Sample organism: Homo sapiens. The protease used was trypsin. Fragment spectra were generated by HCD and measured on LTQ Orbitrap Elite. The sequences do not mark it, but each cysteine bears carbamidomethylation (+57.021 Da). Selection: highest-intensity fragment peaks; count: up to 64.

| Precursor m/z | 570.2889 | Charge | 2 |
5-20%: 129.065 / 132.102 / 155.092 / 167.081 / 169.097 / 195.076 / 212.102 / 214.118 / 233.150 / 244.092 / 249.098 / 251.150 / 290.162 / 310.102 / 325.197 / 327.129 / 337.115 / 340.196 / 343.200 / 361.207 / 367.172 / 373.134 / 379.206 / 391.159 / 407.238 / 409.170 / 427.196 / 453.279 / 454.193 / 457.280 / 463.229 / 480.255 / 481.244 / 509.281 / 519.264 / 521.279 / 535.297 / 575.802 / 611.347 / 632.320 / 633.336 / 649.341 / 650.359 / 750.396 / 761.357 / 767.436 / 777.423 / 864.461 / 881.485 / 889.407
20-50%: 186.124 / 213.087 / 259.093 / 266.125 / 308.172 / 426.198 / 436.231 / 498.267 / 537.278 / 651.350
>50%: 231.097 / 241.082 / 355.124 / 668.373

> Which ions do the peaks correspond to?
* 132.102 = y1
* 186.124 = int. NV-CO
* 214.118 = int. NV
* 231.097 = a2
* 233.150 = y2
* 241.082 = b2-H2O
* 244.092 = int. EN
* 251.150 = int. LH
* 259.093 = b2
* 266.125 = int. HQ
* 308.172 = int. GLH
* 343.200 = y3-H2O
* 355.124 = b3-H2O
* 361.207 = y3
* 367.172 = int. HQT
* 373.134 = b3
* 379.206 = int. LHQ
* 407.238 = int. VGLH
* 436.231 = int. GLHQ
* 454.193 = b4-H2O
* 480.255 = y4-H2O
* 481.244 = y4-NH3
* 498.267 = y4
* 611.347 = y5
* 650.359 = y6-H2O
* 651.350 = y6-NH3
* 668.373 = y6
* 761.357 = b7-H2O
* 767.436 = y7
* 864.461 = y8-NH3
* 881.485 = y8
* 889.407 = b8-H2O

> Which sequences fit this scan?
* EENVGLHQTL: 0.99

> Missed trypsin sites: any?
None.

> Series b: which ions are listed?
b2 and b3.

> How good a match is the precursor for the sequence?
The mass error is +1.2 ppm, as the calculated m/z is 570.2882.